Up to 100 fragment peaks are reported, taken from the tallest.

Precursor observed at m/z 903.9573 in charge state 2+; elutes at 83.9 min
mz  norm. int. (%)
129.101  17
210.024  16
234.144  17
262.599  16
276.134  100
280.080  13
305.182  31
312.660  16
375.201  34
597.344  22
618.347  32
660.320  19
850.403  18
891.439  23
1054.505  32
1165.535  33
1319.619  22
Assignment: FQVLHQYTGN[Deamidated]ALEASK
Certainty: near certain
Modified residues: deamidation on N10
Calculated mass: 1805.8948 Da
Explained intensity: 78%
Bonds covered: 8 of 15
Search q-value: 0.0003
Species: Caenorhabditis elegans
Precursor neutral mass: 1805.900 Da
Marked peaks: 234.144 (y2), 305.182 (y3), 618.347 (y6), 891.439 (y9), 1054.505 (y10), 1319.619 (y12), 660.320 (y12++), 276.134 (b2), 375.201 (b3), 129.101 (y1-H2O), 1165.535 (y11-NH3)

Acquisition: In terms of species, the sample is from Caenorhabditis elegans. The study asks whether mild iron depletion, through frataxin silencing or the iron chelator bipyridine, protects C. elegans against hypoxia-, age- and proteotoxicity-induced neuromuscular decline, possibly by counteracting ferroptosis. Proteomics of worm lysates was used to examine the mechanism. Recorded for this sample: material: whole worms; extract: tryptic digest of worm lysate. The digest was prepared with trypsin. Spectra from Q Exactive.